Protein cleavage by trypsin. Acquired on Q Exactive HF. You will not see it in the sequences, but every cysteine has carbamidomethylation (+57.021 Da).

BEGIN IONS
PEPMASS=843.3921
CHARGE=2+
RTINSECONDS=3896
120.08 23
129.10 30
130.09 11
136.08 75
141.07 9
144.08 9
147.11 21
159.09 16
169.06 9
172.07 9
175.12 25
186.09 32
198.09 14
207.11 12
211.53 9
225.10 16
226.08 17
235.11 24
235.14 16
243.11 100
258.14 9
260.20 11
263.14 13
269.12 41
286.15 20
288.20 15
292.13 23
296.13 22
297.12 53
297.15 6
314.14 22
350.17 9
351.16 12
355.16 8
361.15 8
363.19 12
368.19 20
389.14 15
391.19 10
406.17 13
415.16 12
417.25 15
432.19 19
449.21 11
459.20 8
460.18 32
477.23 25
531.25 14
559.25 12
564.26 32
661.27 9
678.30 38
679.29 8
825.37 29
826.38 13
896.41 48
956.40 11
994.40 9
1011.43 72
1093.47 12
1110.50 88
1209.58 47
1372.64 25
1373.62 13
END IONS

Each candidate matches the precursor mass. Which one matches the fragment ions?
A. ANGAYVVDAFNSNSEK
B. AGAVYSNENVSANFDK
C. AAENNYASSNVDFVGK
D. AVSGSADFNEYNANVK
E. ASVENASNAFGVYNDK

The answer is ANGAYVVDAFNSNSEK, option A. Matching the b and y ions to the spectrum gives 13 for A, 1 for B, 1 for C, 2 for D and 2 for E.

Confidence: 98%
Peak identities:
immonium F: 120.08
y1-H2O: 129.10
y1-NH3: 130.09
immonium Y: 136.08
y1: 147.11
b2-NH3: 169.06
internal NG: 172.07
b2: 186.09
internal AY-CO: 207.11
b3-H2O: 225.10
b3-NH3: 226.08
internal AY: 235.11
internal YV-CO: 235.14
b3: 243.11
y2-H2O: 258.14
internal YV: 263.14
a4: 286.15
internal GAY: 292.13
b4-H2O: 296.13
b4-NH3: 297.12
b4: 314.14
y3: 363.19
internal GAYV: 391.19
internal NGAY: 406.17
b5-H2O: 459.20
b5-NH3: 460.18
y4: 477.23
b6-NH3: 559.25
y5: 564.26
y6-NH3: 661.27
y6: 678.30
y7: 825.37
y8: 896.41
y9-NH3: 994.40
y9: 1011.43
y10-NH3: 1093.47
y10: 1110.50
y12: 1372.64